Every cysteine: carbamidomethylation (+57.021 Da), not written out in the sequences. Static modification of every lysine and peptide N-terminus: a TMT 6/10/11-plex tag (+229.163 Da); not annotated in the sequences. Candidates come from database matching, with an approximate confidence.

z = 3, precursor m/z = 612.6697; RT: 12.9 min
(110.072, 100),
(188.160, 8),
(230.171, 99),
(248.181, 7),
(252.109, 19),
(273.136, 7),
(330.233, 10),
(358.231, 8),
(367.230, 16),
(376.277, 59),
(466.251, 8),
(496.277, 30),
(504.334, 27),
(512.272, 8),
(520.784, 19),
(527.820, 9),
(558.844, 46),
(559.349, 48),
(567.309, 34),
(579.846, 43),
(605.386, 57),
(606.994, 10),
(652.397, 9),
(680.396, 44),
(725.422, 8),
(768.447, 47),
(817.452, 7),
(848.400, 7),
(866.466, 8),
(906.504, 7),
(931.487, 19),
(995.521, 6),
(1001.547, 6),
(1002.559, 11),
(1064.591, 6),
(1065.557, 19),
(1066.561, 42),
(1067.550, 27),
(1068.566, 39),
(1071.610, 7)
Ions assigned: 376.277 is y1 | 504.334 is y2 | 605.386 is y3 | 768.447 is y4 | 367.230 is b1 | 496.277 is b2 | 567.309 is b3 | 680.396 is b4 | 817.452 is b5 | 931.487 is b6 | 466.251 is b6++ | 1068.566 is b7 | 1001.547 is y6-H2O | 652.397 is a4 | 606.994 is precursor-NH3+++ | 252.109 is int(HN) | 110.072 is Imm-H | 230.171 is intact tag
Top candidate: HEALHNHYTQK
Match probability: 0.99
Alternative assignments: n/a
Chemical formula: C76[13C]8H128N22[15N]2O22
Explained intensity: 64%
Observed mass: 1834.987 Da

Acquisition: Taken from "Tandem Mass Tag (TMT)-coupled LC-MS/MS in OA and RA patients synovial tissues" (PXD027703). Material from Homo sapiens was analysed. Sample details: run type: fraction series; material: synovial tissue; mixed groups: rheumatoid arthritis pools and osteoarthritis pools; extract: high pH reversed-phase peptide fraction. The enzyme used for digestion was trypsin. MS2 spectra: HCD, acquired on Q Exactive.